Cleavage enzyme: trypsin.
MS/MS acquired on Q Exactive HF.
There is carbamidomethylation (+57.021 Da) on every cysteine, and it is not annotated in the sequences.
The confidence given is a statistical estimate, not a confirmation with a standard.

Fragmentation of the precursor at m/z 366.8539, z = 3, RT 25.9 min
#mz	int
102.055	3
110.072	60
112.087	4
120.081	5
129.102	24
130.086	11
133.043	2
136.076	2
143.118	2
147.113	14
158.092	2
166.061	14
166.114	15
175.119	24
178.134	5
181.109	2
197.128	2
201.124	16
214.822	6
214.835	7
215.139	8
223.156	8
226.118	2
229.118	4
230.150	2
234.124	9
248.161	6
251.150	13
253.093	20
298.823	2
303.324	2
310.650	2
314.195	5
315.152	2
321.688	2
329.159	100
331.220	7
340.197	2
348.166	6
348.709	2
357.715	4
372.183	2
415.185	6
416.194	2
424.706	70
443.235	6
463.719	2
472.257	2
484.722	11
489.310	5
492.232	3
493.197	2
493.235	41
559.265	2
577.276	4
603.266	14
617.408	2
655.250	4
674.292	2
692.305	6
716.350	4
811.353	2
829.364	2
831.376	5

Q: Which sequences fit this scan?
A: {"IHDLCERR": "confident, 99%"}

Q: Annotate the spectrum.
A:
| m/z | ion |
|---|---|
| 102.055 | imm(E) |
| 110.072 | imm(H) |
| 112.087 | imm(R-NH3) |
| 133.043 | imm(C(cam)) |
| 158.092 | y1-NH3 |
| 166.114 | y2^2 |
| 175.119 | y1 |
| 201.124 | int(DL-CO) |
| 223.156 | a2 |
| 229.118 | int(DL) |
| 251.150 | b2 |
| 253.093 | int(HD) |
| 310.650 | y4^2 |
| 314.195 | y2-NH3 |
| 329.159 | y7^3 |
| 331.220 | y2 |
| 348.166 | b3-H2O |
| 416.194 | y6-NH3^2 |
| 424.706 | y6^2 |
| 443.235 | y3-NH3 |
| 484.722 | y7-NH3^2 |
| 493.235 | y7^2 |
| 559.265 | int(LCER) |
| 603.266 | y4-NH3 |
| 716.350 | y5-NH3 |
| 831.376 | y6-NH3 |